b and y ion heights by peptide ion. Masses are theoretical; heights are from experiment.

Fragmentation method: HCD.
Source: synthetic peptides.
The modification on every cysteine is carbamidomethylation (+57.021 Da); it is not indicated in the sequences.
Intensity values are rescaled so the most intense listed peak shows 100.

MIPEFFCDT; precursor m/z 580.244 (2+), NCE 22
120.066 : 31 <y1>
235.092 : 100 <y2>
245.132 : 63 <b2>
395.123 : 63 <y3>
618.296 : 52 <b5>
765.364 : 45 <b6>
915.355 : 46 <y7>

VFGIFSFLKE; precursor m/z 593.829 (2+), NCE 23
148.060 : 6 <y1>
247.144 : 39 <b2>
276.155 : 15 <y2>
304.166 : 21 <b3>
385.708 : 1 <y6 2+>
417.250 : 10 <b4>
442.250 : 1 <y7 2+>
470.761 : 1 <y8 2+>
520.302 : 1 <b9 2+>
536.308 : 6 <y4>
544.295 : 14 <y9 2+>
564.318 : 3 <b5>
623.340 : 15 <y5>
651.350 : 2 <b6>
770.408 : 46 <y6>
798.419 : 3 <b7>
883.492 : 7 <y7>
911.503 : 7 <b8>
940.514 : 100 <y8>
1039.598 : 1 <b9>
1087.582 : 19 <y9>

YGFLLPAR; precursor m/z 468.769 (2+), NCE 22
175.119 : 3 <y1>
221.092 : 35 <b2>
228.650 : 1 <y4 2+>
246.156 : 1 <y2>
285.192 : 1 <y5 2+>
343.209 : 88 <y3>
358.726 : 26 <y6 2+>
368.160 : 56 <b3>
387.237 : 1 <y7 2+>
456.293 : 100 <y4>
481.245 : 20 <b4>
569.377 : 81 <y5>
594.329 : 12 <b5>
691.381 : 1 <b6>
716.445 : 31 <y6>
762.419 : 1 <b7>
773.467 : 40 <y7>

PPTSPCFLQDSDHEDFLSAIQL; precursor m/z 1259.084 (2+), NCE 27
260.160 : 10 <y2>
296.160 : 6 <b3>
383.193 : 18 <b4>
531.314 : 7 <y5>
806.341 : 9 <b14 2+>
863.854 : 35 <b15 2+>
937.388 : 47 <b16 2+>
993.931 : 74 <b17 2+>
1037.447 : 37 <b18 2+>
1072.965 : 88 <b19 2+>
1129.507 : 100 <b20 2+>
1143.514 : 19 <b10>
1193.536 : 67 <b21 2+>

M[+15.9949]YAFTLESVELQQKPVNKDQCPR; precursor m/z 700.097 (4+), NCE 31
175.119 : 24 <y1>
272.172 : 17 <y2>
311.106 : 72 <b2>
382.143 : 75 <b3>
432.202 : 6 <y3>
459.217 : 5 <y7 2+>
529.212 : 7 <b4>
557.277 : 37 <y9 2+>
560.261 : 57 <y4>
621.325 : 24 <y10 2+>
642.667 : 8 <y16 3+>
675.288 : 24 <y5>
685.354 : 10 <y11 2+>
723.376 : 9 <y18 3+>
749.383 : 21 <y12 2+>
803.383 : 16 <y6>
805.925 : 42 <y13 2+>
870.446 : 66 <y14 2+>
917.426 : 21 <y7>
919.981 : 21 <y15 2+>
963.497 : 52 <y16 2+>
1028.018 : 35 <y17 2+>
1084.560 : 16 <y18 2+>
1113.547 : 100 <y9>
1135.084 : 12 <y19 2+>
1241.642 : 12 <y10>

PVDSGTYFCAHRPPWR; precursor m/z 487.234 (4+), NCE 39
175.119 : 72 <y1>
197.128 : 68 <b2>
307.172 : 4 <y7 3+>
312.155 : 40 <b3>
356.206 : 4 <y5 2+>
360.515 : 3 <y8 3+>
361.198 : 4 <y2>
399.187 : 11 <b4>
409.538 : 4 <y9 3+>
424.736 : 23 <y6 2+>
456.209 : 13 <b5>
458.251 : 8 <y3>
460.254 : 50 <y7 2+>
540.269 : 100 <y8 2+>
555.304 : 70 <y4>
557.257 : 10 <b6>
613.804 : 90 <y9 2+>
695.335 : 28 <y10 2+>
745.859 : 7 <y11 2+>
774.370 : 14 <y12 2+>
817.886 : 9 <y13 2+>

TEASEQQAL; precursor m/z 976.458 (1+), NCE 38
132.102 : 14 <y1>
203.139 : 11 <y2>
231.098 : 100 <b2>
302.135 : 46 <b3>
331.198 : 2 <y3>
389.167 : 14 <b4>
518.209 : 6 <b5>
646.268 : 3 <b6>
774.326 : 1 <b7>
845.364 : 1 <b8>

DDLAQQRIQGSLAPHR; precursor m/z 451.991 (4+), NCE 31
175.119 : 27 <y1>
205.119 : 26 <y3 2+>
231.061 : 32 <b2>
240.638 : 8 <y4 2+>
312.178 : 12 <y2>
340.696 : 1 <y6 2+>
344.145 : 17 <b3>
409.231 : 100 <y3>
415.182 : 2 <b4>
464.260 : 4 <y12 3+>
480.268 : 41 <y4>
567.828 : 14 <y10 2+>
593.352 : 18 <y5>
631.857 : 64 <y11 2+>
680.384 : 7 <y6>
695.887 : 31 <y12 2+>
731.405 : 30 <y13 2+>
737.405 : 24 <y7>
827.401 : 1 <b7>
865.464 : 7 <y8>
978.548 : 1 <y9>

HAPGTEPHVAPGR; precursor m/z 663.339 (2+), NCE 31
175.119 : 1 <y1>
209.103 : 80 <b2>
329.193 : 4 <y3>
367.209 : 4 <y7 2+>
400.230 : 6 <y4>
499.299 : 2 <y5>
510.765 : 2 <y10 2+>
559.291 : 41 <y11 2+>
593.268 : 2 <b6>
594.810 : 8 <y12 2+>
636.358 : 1 <y6>
733.410 : 20 <y7>
862.453 : 2 <y8>
963.501 : 1 <y9>
997.485 : 1 <b10>
1020.522 : 5 <y10>
1117.575 : 100 <y11>
1188.612 : 6 <y12>